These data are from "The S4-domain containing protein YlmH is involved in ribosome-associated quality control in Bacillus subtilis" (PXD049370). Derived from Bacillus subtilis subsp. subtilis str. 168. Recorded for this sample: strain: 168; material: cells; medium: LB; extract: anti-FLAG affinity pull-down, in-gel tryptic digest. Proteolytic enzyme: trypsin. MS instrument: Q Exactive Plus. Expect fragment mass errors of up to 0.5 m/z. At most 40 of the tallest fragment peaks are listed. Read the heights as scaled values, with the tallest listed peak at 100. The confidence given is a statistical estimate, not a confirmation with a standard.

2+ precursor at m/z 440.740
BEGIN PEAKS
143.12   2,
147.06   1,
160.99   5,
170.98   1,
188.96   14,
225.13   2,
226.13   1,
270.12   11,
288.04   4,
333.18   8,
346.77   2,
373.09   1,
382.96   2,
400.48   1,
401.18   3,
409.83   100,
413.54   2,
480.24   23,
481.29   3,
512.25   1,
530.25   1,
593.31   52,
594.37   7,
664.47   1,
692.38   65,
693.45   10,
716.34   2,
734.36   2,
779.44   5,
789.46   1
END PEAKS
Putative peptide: TSVIFGEK
Conf.: good
Modified residues: none
Calculated monoisotopic mass: 879.4702 Da
Explained intensity: 64%
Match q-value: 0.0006
Protein match: Uncharacterized RNA methyltransferase YfjO (yfjO, O31545)
Position in protein: 261-268
Protein's organism: Bacillus subtilis
Precursor neutral mass: 879.465 Da
Order not shown by the fragments: G6-E7
Ions assigned:
BEGIN PEAKS
143.12   2 unassigned,
147.06   1 y1,
160.99   5 a2,
170.98   1 unassigned,
188.96   14 b2,
225.13   2 unassigned,
226.13   1 unassigned,
270.12   11 b3-H2O,
288.04   4 unassigned,
333.18   8 y3,
346.77   2 y6++,
373.09   1 unassigned,
382.96   2 unassigned,
400.48   1 unassigned,
401.18   3 b4,
409.83   100 unassigned,
413.54   2 unassigned,
480.24   23 y4,
481.29   3 y4 isotope,
512.25   1 unassigned,
530.25   1 b5-H2O,
593.31   52 y5,
594.37   7 y5 isotope,
664.47   1 unassigned,
692.38   65 y6,
693.45   10 y6 isotope,
716.34   2 b7-H2O,
734.36   2 b7,
779.44   5 y7,
789.46   1 unassigned
END PEAKS